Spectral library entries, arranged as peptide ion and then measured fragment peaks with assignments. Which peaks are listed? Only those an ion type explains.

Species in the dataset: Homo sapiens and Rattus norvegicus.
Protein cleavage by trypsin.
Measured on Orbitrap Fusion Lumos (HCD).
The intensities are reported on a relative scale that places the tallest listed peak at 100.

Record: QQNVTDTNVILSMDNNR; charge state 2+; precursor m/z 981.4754
175.118 / 3.7% (y1)
289.161 / 3.6% (y2)
403.204 / 18.3% (y3)
518.232 / 13.9% (y4)
649.273 / 19.5% (y5)
736.304 / 60.4% (y6)
849.388 / 73.6% (y7)
962.473 / 75.3% (y8)
1061.539 / 21.7% (y9)
1158.556 / 5.5% (y10-NH3)
1175.583 / 26.9% (y10)
1259.611 / 5.1% (y11-NH3)
1276.630 / 48.9% (y11)
1474.686 / 8.8% (y13-H2O)
1475.687 / 12.0% (y13-NH3)
1492.705 / 100.0% (y13)
Posterior probability: 0.99

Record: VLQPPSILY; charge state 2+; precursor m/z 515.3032
136.075 / 40.1% (immonium Y)
182.081 / 100.0% (y1)
185.165 / 16.3% (a2)
213.160 / 18.0% (b2)
282.145 / 23.5% (int(PPS))
295.165 / 37.5% (y2)
395.228 / 44.6% (int(PPSI))
508.314 / 52.3% (int(PPSIL))
622.355 / 12.8% (b6)
689.387 / 36.1% (y6)
717.431 / 21.5% (b7-H2O)
735.441 / 60.2% (b7)
848.525 / 18.0% (b8)
Posterior probability: 0.99

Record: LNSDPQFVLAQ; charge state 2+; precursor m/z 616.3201
120.081 / 14.0% (immonium F)
130.050 / 32.6% (y1-NH3)
147.076 / 100.0% (y1)
201.087 / 16.1% (y2-NH3)
218.113 / 76.7% (y2)
226.119 / 24.5% (int(PQ))
228.134 / 11.5% (b2)
331.198 / 18.7% (y3)
360.228 / 8.2% (int(FVL))
373.188 / 18.9% (int(PQF))
430.192 / 7.0% (b4)
472.256 / 12.4% (int(PQFV))
585.341 / 13.1% (int(PQFVL))
802.375 / 27.5% (b7)
884.417 / 19.7% (b8-NH3)
901.440 / 41.4% (b8)
Posterior probability: 0.99

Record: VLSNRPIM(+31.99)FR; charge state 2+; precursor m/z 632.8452
120.081 / 2.3% (immonium F)
158.092 / 4.1% (y1-NH3)
175.119 / 25.5% (y1)
185.165 / 47.2% (a2)
202.083 / 2.4% (int(SN))
213.160 / 23.5% (b2)
300.192 / 4.0% (b3)
305.160 / 5.0% (y2-NH3)
322.187 / 3.8% (y2)
348.181 / 2.9% (y5++)
374.175 / 2.1% (int(PIM(+31.99)))
417.718 / 1.9% (y6-NH3++)
426.231 / 3.8% (y6++)
468.191 / 5.3% (y3-NH3)
474.739 / 6.4% (y7-NH3++)
483.254 / 3.4% (y7++)
485.218 / 3.9% (y3)
518.256 / 9.0% (y8-NH3++)
526.770 / 9.6% (y8++)
542.341 / 4.3% (a5)
553.307 / 4.2% (b5-NH3)
570.336 / 19.8% (b5)
574.798 / 10.8% (y9-NH3++)
583.310 / 7.3% (y9++)
598.302 / 1.9% (y4)
623.841 / 35.9% (precursor-H2O++)
624.336 / 52.9% (precursor-NH3++)
678.328 / 5.8% (y5-NH3)
695.354 / 76.9% (y5)
752.480 / 2.4% (a7)
780.472 / 4.6% (b7)
834.429 / 8.7% (y6-NH3)
943.500 / 11.8% (b8)
948.471 / 16.5% (y7-NH3)
1035.502 / 100.0% (y8-NH3)
1052.522 / 3.5% (y8)
1062.575 / 17.3% (a9)
1090.568 / 17.1% (b9)
1148.584 / 16.3% (y9-NH3)
Posterior probability: 0.90